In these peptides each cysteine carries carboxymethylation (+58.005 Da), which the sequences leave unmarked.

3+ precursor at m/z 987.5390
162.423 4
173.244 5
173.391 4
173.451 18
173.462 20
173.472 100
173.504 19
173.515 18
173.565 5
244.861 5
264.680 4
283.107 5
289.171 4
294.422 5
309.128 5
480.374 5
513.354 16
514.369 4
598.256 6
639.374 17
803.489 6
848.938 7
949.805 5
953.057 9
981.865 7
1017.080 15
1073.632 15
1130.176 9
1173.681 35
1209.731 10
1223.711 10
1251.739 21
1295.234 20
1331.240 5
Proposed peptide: EGNASGVSLLEALDTILPPTRPTDKPLR, fairly confident, 90%
Monoisotopic mass: 2959.5978 Da
Precursor error: -0.9 ppm
Bonds covered: 8 of 27
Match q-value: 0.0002
Annotation: {"b3-18": 283.107, "y4": 513.354, "b7-17": 598.256, "y11^2+": 639.374, "prec-17^3+": 981.865, "y18^2+": 1017.080, "y19^2+": 1073.632, "y20^2+": 1130.176, "y21^2+": 1173.681, "y23^2+": 1251.739, "y24^2+": 1295.234}

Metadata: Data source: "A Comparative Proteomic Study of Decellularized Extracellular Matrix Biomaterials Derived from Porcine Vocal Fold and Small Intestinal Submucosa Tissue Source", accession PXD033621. The biological material was derived from Sus scrofa. Recorded for this sample: material: vocal fold; treatment: native (not decellularized). Enzyme used for proteolysis: trypsin. Acquisition instrument: Orbitrap Fusion.